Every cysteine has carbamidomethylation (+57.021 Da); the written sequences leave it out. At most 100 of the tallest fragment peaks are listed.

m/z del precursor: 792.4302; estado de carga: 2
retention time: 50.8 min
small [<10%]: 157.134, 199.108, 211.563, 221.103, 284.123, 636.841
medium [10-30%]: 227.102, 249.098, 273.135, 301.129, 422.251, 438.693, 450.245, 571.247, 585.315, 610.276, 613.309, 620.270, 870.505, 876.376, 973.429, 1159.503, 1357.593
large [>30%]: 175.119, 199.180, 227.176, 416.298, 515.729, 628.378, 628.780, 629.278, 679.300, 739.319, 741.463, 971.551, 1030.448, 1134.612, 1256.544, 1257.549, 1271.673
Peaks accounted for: 175.119 -> y1 +R; 416.298 -> y3 +IK; 628.378 -> y5 +PD; 741.463 -> y6 +L; 870.505 -> y7 +E; 971.551 -> y8 +T; 1134.612 -> y9 +Y; 1271.673 -> y10 +H; 450.245 -> b4; 613.309 -> b5 +Y; 157.134 -> a2; 422.251 -> a4; 585.315 -> a5
Sequence: ALQHYTELPDIKR
Match confidence: near certain, 99%
PTMs: none
Elemental formula: C71H114N20O21
Mass error: -0.6 ppm
Explained intensity: 40%
Bond coverage: 8 of 12
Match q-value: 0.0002
Observed mass: 1582.846 Da
Order not fixed by the main ion series: A1-Q3, P9-D10, I11-K12

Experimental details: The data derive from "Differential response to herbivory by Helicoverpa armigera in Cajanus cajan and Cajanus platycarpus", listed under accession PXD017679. The sample is from Cajanus cajan. enzyme=trypsin. Measurements were performed with Q Exactive HF as the instrument.